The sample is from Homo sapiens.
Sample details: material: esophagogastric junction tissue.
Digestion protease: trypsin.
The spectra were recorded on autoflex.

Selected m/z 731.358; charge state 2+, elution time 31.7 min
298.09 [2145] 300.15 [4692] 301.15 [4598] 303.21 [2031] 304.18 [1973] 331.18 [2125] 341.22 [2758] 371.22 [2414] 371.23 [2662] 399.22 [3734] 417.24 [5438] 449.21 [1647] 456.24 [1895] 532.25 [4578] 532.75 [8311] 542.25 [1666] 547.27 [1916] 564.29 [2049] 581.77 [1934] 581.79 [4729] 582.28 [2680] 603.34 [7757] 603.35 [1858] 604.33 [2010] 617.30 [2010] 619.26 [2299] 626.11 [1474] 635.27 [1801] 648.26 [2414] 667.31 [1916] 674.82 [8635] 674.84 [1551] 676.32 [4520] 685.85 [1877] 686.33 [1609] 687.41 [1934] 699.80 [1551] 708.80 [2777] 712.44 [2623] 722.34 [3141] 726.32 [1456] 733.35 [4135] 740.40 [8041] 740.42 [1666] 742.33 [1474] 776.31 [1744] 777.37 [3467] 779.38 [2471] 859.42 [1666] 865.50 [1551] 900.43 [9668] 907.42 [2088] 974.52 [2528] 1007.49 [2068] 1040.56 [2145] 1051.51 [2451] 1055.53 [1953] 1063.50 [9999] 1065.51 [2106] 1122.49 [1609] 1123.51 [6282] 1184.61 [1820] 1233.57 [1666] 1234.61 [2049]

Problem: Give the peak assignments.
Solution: {"y3": 417.24, "y5": 603.35, "y6": 740.40, "y7": 900.43, "y8": 1063.50, "y8^2+": 532.25, "y9^2+": 581.79, "y10^2+": 617.30, "y11^2+": 674.82, "b3": 300.15, "b4": 399.22, "precursor-H2O^2+": 722.34}

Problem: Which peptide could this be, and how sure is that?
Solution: IDAVYC(+57.02)HSVELR (near certain, 99%)

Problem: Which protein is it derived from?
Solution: Neurofibromin (NF1, P21359), residues 429 to 440.